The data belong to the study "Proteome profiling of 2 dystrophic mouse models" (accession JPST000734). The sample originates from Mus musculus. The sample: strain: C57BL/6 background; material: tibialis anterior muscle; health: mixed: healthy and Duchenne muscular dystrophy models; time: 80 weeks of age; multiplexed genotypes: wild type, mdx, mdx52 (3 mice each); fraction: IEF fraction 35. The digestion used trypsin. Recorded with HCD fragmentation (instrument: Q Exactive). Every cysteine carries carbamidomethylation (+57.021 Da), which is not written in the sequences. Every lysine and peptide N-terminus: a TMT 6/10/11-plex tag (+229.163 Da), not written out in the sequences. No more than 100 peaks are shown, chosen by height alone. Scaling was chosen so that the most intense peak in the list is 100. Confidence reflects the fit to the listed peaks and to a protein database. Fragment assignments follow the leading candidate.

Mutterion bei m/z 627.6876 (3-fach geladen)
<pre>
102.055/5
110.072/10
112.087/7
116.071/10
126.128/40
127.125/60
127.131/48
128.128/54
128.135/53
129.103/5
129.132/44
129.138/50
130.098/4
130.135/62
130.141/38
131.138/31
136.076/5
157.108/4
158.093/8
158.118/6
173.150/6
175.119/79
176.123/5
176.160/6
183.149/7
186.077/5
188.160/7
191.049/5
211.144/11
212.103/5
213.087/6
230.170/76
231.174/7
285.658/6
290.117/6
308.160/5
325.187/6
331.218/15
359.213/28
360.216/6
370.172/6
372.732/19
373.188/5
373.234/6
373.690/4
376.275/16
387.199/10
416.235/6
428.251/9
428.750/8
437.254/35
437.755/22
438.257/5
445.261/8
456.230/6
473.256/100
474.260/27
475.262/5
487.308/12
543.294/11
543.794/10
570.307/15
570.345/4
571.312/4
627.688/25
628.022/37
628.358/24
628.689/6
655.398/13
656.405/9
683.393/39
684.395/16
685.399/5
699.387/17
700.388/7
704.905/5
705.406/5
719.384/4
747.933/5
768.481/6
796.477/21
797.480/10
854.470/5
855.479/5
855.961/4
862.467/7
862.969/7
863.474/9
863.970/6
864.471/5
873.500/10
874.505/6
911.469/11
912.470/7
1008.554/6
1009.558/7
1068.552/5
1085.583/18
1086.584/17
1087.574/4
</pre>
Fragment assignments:
- 473.256: b2
- 175.119: y1
- 230.170: intact tag
- 130.135: reporter
- 127.125: reporter
- 128.128: reporter
- 128.135: reporter
- 129.138: reporter
- 127.131: reporter
- 129.132: reporter
- 126.128: reporter
- 683.393: b4
- 130.141: reporter
- 628.022: parent^3+i
- 437.254: y5^2
- 131.138: reporter
- 359.213: b1
- 474.260: b2+i
- 627.688: parent^3
- 628.358: parent^3+2i
- 437.755: y5^2+i
- 796.477: b5
- 372.732: y4^2
- 1085.583: y7
- 1086.584: y7+i
- 699.387: PDEK internal
- 684.395: b4+i
- 570.307: b3
- 331.218: a1
- 655.398: a4
- 487.308: EK internal
- 911.469: PDEKPD internal
- 543.294: y7^2
- 211.144: PL internal
- 873.500: y5
- 387.199: y3
- 543.794: y7^2+i
- 797.480: b5+i
- 656.405: a4+i
- 428.251: y5-18^2
- 158.093: y1-17
- 445.261: a2
- 428.750: y5-18^2+i
- 112.087: immonium R-17
- 700.388: PDEK internal+i
- 183.149: PL-28 internal
- 231.174: intact tag+i
- 912.470: PDEKPD internal+i
- 1009.558: b7+i
- 360.216: b1+i
- 456.230: b2-17
- 1008.554: b7
- 373.234: y4^2+i
- 213.087: PD internal
- 768.481: a5
- 628.689: parent^3+3i
- 370.172: y3-17
- 325.187: NPL internal
- 874.505: y5+i
- 212.103: NP internal
- 705.406: y10^2+i
- 438.257: y5^2+2i
- 475.262: b2+2i
- 102.055: immonium E
- 1068.552: y7-17
- 176.123: y1+i
- 704.905: y10^2
- 685.399: b4+2i
- 747.933: b9^2
- 571.312: b3+i
- 157.108: y1-18
- 570.345: KPD internal
Leading candidate: ENPLLPDEKPDR
Conf.: confident
Competing matches: none found
Molecular formula: C77[13C]8H139N19[15N]2O26; Error: +0.0 ppm; Explained intensity: 89%; From protein: Ecto-ADP-ribosyltransferase 3 (Art3, Q8R2G4); Measured neutral mass: 1880.041 Da; Termini: one end was not made by the enzyme